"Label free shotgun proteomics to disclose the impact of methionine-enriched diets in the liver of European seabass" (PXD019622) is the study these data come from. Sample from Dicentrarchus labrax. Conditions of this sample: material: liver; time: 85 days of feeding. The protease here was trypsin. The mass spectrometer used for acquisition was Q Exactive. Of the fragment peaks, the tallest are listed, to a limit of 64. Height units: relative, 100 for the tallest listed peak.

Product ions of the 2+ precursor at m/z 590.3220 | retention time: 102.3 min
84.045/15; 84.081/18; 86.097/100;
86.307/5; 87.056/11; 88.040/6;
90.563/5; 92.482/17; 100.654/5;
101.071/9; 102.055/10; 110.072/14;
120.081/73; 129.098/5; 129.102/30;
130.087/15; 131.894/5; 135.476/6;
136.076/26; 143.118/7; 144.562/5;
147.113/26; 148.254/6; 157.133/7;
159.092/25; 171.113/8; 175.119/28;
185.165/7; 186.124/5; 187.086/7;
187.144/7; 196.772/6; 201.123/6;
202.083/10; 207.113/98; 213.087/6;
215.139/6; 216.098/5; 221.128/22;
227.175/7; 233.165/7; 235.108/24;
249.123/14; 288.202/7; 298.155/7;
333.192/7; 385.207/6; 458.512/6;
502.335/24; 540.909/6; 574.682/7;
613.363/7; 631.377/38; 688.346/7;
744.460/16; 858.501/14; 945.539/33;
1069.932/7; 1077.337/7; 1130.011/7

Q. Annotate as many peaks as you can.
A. 86.10 = imm(L/I); 207.11 = a2; 120.08 = imm(F); 631.38 = y5; 945.54 = y8; 175.12 = y1; 235.11 = b2; 502.34 = y4; 744.46 = y6; 84.05 = imm(E-H2O); 858.50 = y7; 87.06 = imm(N); 102.06 = imm(E); 202.08 = SN internal; 187.14 = TL-CO internal; 227.18 = LL internal; 613.36 = y5-H2O; 288.20 = y2; 215.14 = TL internal

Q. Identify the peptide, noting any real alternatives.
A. SFSNIETLLR 99%

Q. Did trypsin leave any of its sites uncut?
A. None.

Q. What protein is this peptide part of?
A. THAP-type domain-containing protein (si:dkey-250d21.1, A0A8P4K5B8), residues 2396 to 2405.

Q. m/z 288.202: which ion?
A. m/z 288.202 is assigned as y2, that is, the last 2 residues (LR), charge 1+.

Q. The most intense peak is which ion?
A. The annotation at m/z 86.097 is imm(L/I), which stands for the immonium ion of leucine or isoleucine.